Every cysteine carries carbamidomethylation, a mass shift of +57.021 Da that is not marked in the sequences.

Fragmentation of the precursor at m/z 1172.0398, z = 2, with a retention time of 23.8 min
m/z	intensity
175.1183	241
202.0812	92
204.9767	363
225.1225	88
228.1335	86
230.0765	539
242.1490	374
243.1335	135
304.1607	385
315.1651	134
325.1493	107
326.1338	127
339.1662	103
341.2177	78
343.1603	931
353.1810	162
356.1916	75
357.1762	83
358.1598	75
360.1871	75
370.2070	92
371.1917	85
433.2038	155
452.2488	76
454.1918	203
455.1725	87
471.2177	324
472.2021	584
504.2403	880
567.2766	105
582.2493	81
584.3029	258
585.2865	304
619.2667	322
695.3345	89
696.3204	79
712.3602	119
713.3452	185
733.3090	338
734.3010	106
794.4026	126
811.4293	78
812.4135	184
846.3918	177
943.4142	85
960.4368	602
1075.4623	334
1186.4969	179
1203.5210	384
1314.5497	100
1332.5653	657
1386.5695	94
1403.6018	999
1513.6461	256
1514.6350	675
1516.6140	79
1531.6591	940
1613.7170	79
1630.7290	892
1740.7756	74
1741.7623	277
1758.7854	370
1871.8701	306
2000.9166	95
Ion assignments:
* 175.1183 = y1+ +R
* 304.1607 = y2+ +E
* 433.2038 = y3+ +E
* 504.2403 = y4+ +A
* 619.2667 = y5+ +D
* 733.3090 = y6+ +N
* 846.3918 = y7+ +L
* 960.4368 = y8+ +N
* 1075.4623 = y9+ +D
* 1203.5210 = y10+ +Q
* 1332.5653 = y11+ +E
* 1403.6018 = y12+ +A
* 1531.6591 = y13+ +Q
* 1630.7290 = y14+ +V
* 1758.7854 = y15+ +Q
* 1871.8701 = y16+ +L
* 2000.9166 = y17+ +Q[+0.9840]
* 230.0765 = b2+ +ND
* 343.1603 = b3+ +L
* 472.2021 = b4+ +Q[+0.9840]
* 585.2865 = b5+ +L
* 713.3452 = b6+ +Q
* 812.4135 = b7+ +V
* 943.4142 = y8-NH3+
* 1186.4969 = y10-NH3+
* 1314.5497 = y11-H2O+
* 1386.5695 = y12-NH3+
* 1513.6461 = y13-H2O+
* 1514.6350 = y13-NH3+
* 1740.7756 = y15-H2O+
* 1741.7623 = y15-NH3+
* 325.1493 = b3-H2O+
* 326.1338 = b3-NH3+
* 454.1918 = b4-H2O+
* 455.1725 = b4-NH3+
* 567.2766 = b5-H2O+
* 695.3345 = b6-H2O+
* 696.3204 = b6-NH3+
* 794.4026 = b7-H2O+
* 202.0812 = a2+
* 315.1651 = a3+
* 228.1335 = internal QV
* 242.1490 = internal LQ
* 243.1335 = internal LQ[+0.9840]
* 341.2177 = internal LQV
* 356.1916 = internal QVQ
* 358.1598 = internal DLQ[+0.9840]
* 371.1917 = internal Q[+0.9840]LQ
* 471.2177 = internal QDNL
Leading candidate: NDLQ[+0.9840]LQVQAEQDNLNDAEER (98%)
Modifications: deamidation on Q4
Elemental formula: C94H151N29O41
Calculated monoisotopic mass: 2342.0622 Da
Precursor error: +1.2 ppm
Backbone bonds with an ion: 18 of 19
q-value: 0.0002
Organism: Mus musculus
Measured neutral mass: 2342.065 Da
Residues whose order the peaks leave open: N1-D2

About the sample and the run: organism=Mus musculus. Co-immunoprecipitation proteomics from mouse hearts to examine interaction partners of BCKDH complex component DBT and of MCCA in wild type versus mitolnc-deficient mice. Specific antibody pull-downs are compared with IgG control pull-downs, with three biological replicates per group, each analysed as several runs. Conditions of this sample: genotype: wild type; treatment: anti-MCCA antibody pull-down. Proteins were digested with trypsin. Setup: Q Exactive, HCD.